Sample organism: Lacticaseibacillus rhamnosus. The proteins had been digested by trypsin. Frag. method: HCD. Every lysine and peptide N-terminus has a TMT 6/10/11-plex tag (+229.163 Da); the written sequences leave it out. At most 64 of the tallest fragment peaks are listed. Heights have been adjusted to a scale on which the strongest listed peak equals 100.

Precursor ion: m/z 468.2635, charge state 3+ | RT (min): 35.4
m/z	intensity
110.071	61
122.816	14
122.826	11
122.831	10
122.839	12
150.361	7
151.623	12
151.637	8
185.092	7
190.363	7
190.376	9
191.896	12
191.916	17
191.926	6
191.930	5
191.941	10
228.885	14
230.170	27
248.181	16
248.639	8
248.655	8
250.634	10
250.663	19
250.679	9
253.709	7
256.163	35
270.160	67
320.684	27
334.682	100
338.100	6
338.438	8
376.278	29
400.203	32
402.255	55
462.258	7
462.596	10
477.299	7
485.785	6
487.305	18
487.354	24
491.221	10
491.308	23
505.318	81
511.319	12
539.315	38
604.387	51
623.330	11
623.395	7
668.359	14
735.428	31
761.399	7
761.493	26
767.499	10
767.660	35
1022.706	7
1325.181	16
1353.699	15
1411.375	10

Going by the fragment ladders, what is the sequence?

The precursor m/z of 468.2635 at charge 3+ translates to a neutral mass of 1401.769 Da.

Beginning at water plus a proton (19.018), read the y ions from the C-terminus:
y1 376.278: +357.260 = K(+229.16)
y2 505.318: +129.040 = E
y3 604.387: +99.069 = V
y4 735.428: +131.041 = M
MH+ minus the last y ion: 667.35 = an unresolved gap

b series from the N-terminal end, starting value H+ (1.007):
b2 402.255: +401.248 = a gap consistent with A + T, after taking off the terminal +229.16
b3 539.315: +137.060 = H
b4 668.359: +129.044 = E

Result: <gap 401.248>HEMVEK, incomplete where a mass is shown.

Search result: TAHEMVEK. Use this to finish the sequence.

401.248 = (tmt)-TA (calculated 401.248)
The whole peptide comes to 1401.769 Da, against 1401.769 measured.

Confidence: 0.99
What each peak is:
- 110.071: imm(H)
- 230.170: whole tag
- 270.160: b3(2+)
- 334.682: b4(2+)
- 376.278: y1
- 400.203: b5(2+)
- 402.255: b2
- 462.258: prec-H2O(3+)
- 462.596: prec-H2O(3+)+i
- 487.305: y2-H2O
- 505.318: y2
- 511.319: a3
- 539.315: b3
- 604.387: y3
- 668.359: b4
- 735.428: y4